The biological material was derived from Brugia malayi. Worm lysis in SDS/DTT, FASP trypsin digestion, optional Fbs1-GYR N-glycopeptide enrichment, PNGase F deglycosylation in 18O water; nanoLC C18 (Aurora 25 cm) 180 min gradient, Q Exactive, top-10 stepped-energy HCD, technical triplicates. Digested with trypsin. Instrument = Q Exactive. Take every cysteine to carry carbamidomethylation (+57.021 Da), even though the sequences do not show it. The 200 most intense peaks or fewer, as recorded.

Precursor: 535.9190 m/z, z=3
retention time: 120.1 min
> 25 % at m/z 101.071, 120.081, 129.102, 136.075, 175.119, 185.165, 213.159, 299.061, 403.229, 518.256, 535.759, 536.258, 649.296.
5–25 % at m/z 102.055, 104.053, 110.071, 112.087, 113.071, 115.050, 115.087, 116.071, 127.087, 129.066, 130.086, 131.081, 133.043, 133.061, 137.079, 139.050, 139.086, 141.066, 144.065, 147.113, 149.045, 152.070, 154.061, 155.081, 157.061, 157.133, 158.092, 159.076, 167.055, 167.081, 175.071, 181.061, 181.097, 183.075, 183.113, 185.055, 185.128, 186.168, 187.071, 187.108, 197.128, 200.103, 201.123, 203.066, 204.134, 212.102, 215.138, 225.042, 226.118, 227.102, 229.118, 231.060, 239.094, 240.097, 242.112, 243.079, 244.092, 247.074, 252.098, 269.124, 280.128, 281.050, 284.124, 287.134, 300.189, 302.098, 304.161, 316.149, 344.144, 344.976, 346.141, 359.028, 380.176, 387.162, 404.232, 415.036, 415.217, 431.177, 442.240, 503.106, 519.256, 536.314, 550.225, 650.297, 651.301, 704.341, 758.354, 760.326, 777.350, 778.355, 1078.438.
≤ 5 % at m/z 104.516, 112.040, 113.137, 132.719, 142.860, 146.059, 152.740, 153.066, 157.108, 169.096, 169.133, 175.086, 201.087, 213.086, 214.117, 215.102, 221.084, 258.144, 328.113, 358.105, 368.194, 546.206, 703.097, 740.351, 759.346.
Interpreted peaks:
175.119: y1
304.161: y2
403.229: y3
518.256: y4
649.296: y5
777.350: y6
1078.438: y9
213.159: b2
300.189: b3
415.217: b4
758.354: b7
157.108: y1-H2O
158.092: y1-NH3
287.134: y2-NH3
316.149: y5-H2O^2+
759.346: y6-H2O
760.326: y6-NH3
380.176: y6-H2O^2+
740.351: b7-H2O
185.165: a2
302.098: int DDA
344.144: int DLD
346.141: int MDV
431.177: int SDLD
101.071: immonium Q
102.055: immonium E
104.053: immonium M
112.087: immonium R-NH3
186.168: a2 isotope
404.232: y3 isotope
519.256: y4 isotope
650.297: y5 isotope
651.301: y5 2nd isotope
778.355: y6 isotope
What it could be:
1. LVSDLDDAQMDVER (almost certain)
Bonds covered: 11 of 13; Stretches of unproven order: L1-V2